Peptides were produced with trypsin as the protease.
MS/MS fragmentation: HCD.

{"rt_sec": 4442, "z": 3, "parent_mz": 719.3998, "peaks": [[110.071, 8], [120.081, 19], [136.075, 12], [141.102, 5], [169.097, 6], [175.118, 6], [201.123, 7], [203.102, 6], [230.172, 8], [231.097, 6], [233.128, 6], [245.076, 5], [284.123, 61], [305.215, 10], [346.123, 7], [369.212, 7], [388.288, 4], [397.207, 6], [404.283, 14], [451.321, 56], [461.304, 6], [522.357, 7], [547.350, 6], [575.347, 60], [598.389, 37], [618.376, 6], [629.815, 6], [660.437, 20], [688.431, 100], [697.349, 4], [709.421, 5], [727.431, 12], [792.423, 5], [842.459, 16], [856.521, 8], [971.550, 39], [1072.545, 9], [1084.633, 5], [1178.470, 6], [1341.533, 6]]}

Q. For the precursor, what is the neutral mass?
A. By the relation M = (m/z − 1.00728) × 3, M is 2155.178 Da.

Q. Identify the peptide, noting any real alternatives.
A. (tmtpro)-VGNLPADITEDEFK(tmtpro)
Est. probability: 0.90
Other possibilities: -

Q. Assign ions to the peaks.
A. 120.081 -> imm. F, 141.102 -> internal PA-CO, 169.097 -> internal PA, 203.102 -> internal TE-CO, 231.097 -> internal TE, 245.076 -> internal ED, 284.123 -> internal PAD, 305.215 -> cleaved tag, 346.123 -> internal TED, 397.207 -> internal LPAD, 404.283 -> b1, 451.321 -> y1, 461.304 -> b2, 547.350 -> a3, 575.347 -> b3, 598.389 -> y2, 660.437 -> a4, 688.431 -> b4, 709.421 -> y3-H2O, 727.431 -> y3, 842.459 -> y4, 856.521 -> b6, 971.550 -> b7, 1072.545 -> y6, 1084.633 -> b8

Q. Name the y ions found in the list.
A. y1, y2, y3, y4 and y6.

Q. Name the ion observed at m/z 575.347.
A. At m/z 575.347: b3, corresponding to the first 3 residues (VGN), charge 1+.